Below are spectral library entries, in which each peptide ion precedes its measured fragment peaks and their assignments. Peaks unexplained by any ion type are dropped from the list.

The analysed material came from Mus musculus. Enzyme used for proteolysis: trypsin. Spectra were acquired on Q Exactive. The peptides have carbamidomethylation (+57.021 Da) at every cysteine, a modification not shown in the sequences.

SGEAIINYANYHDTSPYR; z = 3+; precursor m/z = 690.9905
{145.061, 48%} <b2>
{157.134, 20%} <AI-28 internal>
{175.119, 27%} <y1>
{185.129, 13%} <AI internal>
{187.072, 20%} <GE internal>
{201.087, 53%} <EA internal>
{228.135, 37%} <IN internal>
{250.119, 33%} <NY-28 internal>
{258.110, 27%} <GEA internal>
{274.104, 96%} <b3>
{278.114, 26%} <NY internal>
{327.131, 22%} <b4-18>
{345.141, 100%} <b4>
{349.152, 25%} <NYA internal>
{391.198, 14%} <INY internal>
{418.208, 11%} <y3-17>
{430.232, 22%} <a5>
{435.237, 20%} <y3>
{438.205, 15%} <y7^2+>
{458.222, 20%} <b5>
{522.266, 24%} <y4>
{612.274, 21%} <y10^2+>
{623.316, 54%} <y5>
{693.809, 15%} <y11^2+>
{738.343, 53%} <y6>
{742.317, 12%} <y12-17^2+>
{742.817, 14%} <y12-17^2+ iso1>
{750.831, 32%} <y12^2+>
{751.328, 35%} <y12^2+ iso1>
{798.864, 13%} <y13-17^2+>
{807.377, 36%} <y13^2+>
{875.401, 71%} <y7>
{1038.464, 37%} <y8>
{1152.509, 35%} <y9>
{1223.546, 38%} <y10>
{1386.608, 22%} <y11>
{1500.651, 12%} <y12>
Reliability: 0.99